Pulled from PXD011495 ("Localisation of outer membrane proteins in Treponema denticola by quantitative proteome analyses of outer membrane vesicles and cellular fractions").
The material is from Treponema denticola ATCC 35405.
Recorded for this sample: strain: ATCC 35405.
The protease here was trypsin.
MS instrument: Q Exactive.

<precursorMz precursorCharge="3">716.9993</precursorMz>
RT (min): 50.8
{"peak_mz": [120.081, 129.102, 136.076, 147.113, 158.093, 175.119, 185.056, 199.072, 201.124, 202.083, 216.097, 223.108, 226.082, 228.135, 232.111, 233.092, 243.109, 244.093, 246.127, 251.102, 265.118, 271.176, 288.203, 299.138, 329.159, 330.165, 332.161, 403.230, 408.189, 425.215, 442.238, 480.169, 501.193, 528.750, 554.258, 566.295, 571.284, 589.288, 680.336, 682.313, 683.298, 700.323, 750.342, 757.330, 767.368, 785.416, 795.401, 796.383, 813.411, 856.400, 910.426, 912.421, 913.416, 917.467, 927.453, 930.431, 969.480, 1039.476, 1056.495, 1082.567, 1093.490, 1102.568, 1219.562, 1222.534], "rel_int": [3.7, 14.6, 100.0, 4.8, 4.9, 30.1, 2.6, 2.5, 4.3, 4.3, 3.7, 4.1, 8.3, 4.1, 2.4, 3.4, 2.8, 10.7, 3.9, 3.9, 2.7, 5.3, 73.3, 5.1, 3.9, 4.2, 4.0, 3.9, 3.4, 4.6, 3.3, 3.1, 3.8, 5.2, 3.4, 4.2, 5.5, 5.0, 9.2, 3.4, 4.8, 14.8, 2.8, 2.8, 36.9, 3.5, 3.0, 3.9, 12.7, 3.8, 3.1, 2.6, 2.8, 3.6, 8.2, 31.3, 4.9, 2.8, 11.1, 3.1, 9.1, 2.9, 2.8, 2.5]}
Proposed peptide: KANQEEINEYYSNYDIR
Estimated confidence: 0.99
Close rivals: -
PTMs: none
Elemental formula: C93H137N25O34
Calculated monoisotopic mass: 2147.9760 Da
Precursor error: +0.0 ppm
Order not shown by the fragments: K1-Q4
Peak assignments:
y(1): 175.119
y(2): 288.203
y(3): 403.230
y(4): 566.295
y(5): 680.336
y(6): 767.368
y(7): 930.431
y(8): 1093.490
y(9): 1222.534
b(4): 442.238
b(5): 571.284
b(6): 700.323
b(7): 813.411
b(8): 927.453
b(9): 1056.495
b(9)^2: 528.750
b(10): 1219.562
y(1)-NH3: 158.093
y(2)-NH3: 271.176
y(5)-NH3^2: 332.161
y(6)-NH3: 750.342
y(7)-H2O: 912.421
b(4)-NH3: 425.215
b(5)-NH3: 554.258
b(6)-H2O: 682.313
b(6)-NH3: 683.298
b(7)-H2O: 795.401
b(7)-NH3: 796.383
b(8)-NH3: 910.426
b(9)-NH3: 1039.476
a(7): 785.416
int SN: 202.083
int NE-CO: 216.097
int YS-CO: 223.108
int NE-H2O: 226.082
int IN: 228.135
int YS-H2O: 233.092
int NQ: 243.109
int NE: 244.093
int YS: 251.102
int SNYD: 480.169
int NQEE: 501.193
immonium Y: 136.076